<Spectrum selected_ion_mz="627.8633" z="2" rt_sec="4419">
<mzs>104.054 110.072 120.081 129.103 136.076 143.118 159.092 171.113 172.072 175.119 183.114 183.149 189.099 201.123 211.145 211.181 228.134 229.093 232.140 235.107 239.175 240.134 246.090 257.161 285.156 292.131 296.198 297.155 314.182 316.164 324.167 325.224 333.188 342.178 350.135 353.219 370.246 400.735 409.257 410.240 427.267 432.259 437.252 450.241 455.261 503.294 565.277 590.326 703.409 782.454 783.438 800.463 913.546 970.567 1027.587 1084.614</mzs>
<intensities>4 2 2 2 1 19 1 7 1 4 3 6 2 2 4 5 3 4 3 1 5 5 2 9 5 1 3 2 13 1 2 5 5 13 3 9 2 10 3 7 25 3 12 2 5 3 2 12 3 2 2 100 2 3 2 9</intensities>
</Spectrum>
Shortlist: {"GLGGGLPISAVTGR": "99%"}
Modifications: none; Elemental formula: C54H95N17O17; Calculated monoisotopic mass: 1253.7092 Da; Share of listed intensity explained: 79%; Taxon: Paracoccus denitrificans
Assigned peaks:
800.463	y8
427.267	a6
143.118	a2
342.178	b5
314.182	a5
590.326	y6
437.252	b6-H2O
400.735	y8++
257.161	a4
1084.614	y12
171.113	b2
183.149	int LP-CO
455.261	b6
333.188	y3
285.156	b4
211.145	int LP
175.119	y1
703.409	y7
970.567	y10
228.134	b3
503.294	y5
183.114	int IS-H2O
232.140	y2
432.259	y4
782.454	y8-H2O
1027.587	y11
913.546	y9
783.438	y8-NH3
324.167	b5-H2O
201.123	int IS
172.072	int GGG
316.164	y3-NH3

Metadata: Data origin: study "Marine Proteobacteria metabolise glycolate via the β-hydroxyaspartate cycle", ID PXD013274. The sample was obtained from Paracoccus denitrificans PD1222. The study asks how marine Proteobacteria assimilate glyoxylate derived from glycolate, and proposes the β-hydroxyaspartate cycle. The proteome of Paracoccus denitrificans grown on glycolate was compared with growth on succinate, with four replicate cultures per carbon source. Experimental condition: strain: PD1222; material: cells; time: mid-exponential phase; extract: SDS lysate, tryptic peptides (SP3). Protease for the digest: trypsin. The spectra were recorded on Q Exactive.